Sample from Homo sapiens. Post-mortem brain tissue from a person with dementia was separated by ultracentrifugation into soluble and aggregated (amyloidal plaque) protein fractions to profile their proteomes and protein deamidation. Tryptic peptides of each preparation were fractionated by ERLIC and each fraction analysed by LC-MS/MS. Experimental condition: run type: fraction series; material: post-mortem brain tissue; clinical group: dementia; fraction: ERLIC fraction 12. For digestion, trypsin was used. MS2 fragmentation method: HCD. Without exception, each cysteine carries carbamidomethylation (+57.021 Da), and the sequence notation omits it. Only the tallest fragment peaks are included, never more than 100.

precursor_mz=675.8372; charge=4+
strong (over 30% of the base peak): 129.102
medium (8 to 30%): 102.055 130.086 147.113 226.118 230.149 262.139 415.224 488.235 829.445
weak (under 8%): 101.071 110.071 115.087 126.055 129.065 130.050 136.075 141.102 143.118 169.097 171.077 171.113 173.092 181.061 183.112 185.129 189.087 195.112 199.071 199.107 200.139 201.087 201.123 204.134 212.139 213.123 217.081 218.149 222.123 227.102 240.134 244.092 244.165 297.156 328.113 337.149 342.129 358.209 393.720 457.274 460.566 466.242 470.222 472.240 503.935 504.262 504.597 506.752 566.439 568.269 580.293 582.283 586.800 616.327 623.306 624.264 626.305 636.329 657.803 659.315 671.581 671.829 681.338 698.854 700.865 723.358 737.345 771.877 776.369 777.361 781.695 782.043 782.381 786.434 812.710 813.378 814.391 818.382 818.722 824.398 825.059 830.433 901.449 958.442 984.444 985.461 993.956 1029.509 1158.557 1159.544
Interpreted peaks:
  101.07 immonium Q
  102.06 immonium E
  129.10 y1-H2O
  130.09 y1-NH3
  147.11 y1
  212.14 b2-H2O
  213.12 b2-NH3
  230.15 b2
  262.14 y2
  342.13 int PED
  358.21 b3
  393.72 y7^2
  457.27 b4
  470.22 y4-H2O
  472.24 b8^2
  488.24 y4
  506.75 y9-NH3^2
  616.33 y5
  636.33 y11^2
  671.58 prec-NH3^4
  771.88 b13^2
  786.43 y7
  824.40 y21^3
  901.45 y8
  985.46 y17-NH3^2
  993.96 y17^2
  1029.51 y9
  1158.56 y10
Likeliest peptide: TKQVEKNDDDQKIEQDGIKPEDK - confident
Elemental formula: C112H186N32O45
Monoisotopic mass: 2699.3250 Da
Mass error: -2.0 ppm
Explained intensity: 56%
Backbone bonds with an ion: 14 of 22
Measured neutral mass: 2699.320 Da
Stretches of unproven order: T1-K2, E5-K6, N7-D8, D9-K12, G17-I18, P20-E21